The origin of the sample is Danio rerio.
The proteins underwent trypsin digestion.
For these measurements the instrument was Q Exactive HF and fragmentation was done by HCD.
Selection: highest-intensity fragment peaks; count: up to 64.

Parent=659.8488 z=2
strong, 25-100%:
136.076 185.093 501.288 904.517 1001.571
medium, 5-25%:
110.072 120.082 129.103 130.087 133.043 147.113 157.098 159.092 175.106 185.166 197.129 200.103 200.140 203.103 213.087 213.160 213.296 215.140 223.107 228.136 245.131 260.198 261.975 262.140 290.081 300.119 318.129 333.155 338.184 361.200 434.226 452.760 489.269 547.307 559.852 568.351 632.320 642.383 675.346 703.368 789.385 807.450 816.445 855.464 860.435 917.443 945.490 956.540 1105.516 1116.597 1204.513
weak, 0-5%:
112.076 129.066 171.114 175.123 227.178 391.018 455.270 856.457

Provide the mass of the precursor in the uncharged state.
1317.683 Da; that is (m/z − 1.00728) times 2.

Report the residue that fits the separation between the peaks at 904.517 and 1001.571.
The distance between the peaks is 97.054, which fits the residue mass of proline (P), 97.053.

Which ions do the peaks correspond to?
147.113 y1 +K
262.140 y2 +D
434.226 y4 +TA
547.307 y5 +I
904.517 y8 +PFI
452.760 y8²⁺
1001.571 y9 +P
501.288 y9²⁺
1116.597 y10 +D
203.103 b2 +TT
318.129 b3 +D
129.103 y1-H2O
130.087 y1-NH3
642.383 y6-H2O
185.093 b2-H2O
300.119 b3-H2O
175.106 a2
197.129 int(IT-H2O)
213.087 int(DP)
215.140 int(IT)
227.178 int(II)
245.131 int(PF)
455.270 int(PPFI)
568.351 int(PPFII)
120.082 imm(F)

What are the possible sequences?
- TTDPPFIITADK - 0.99

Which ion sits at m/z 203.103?
You are looking at b2 at m/z 203.103, which corresponds to the first 2 residues (TT), charge 1+.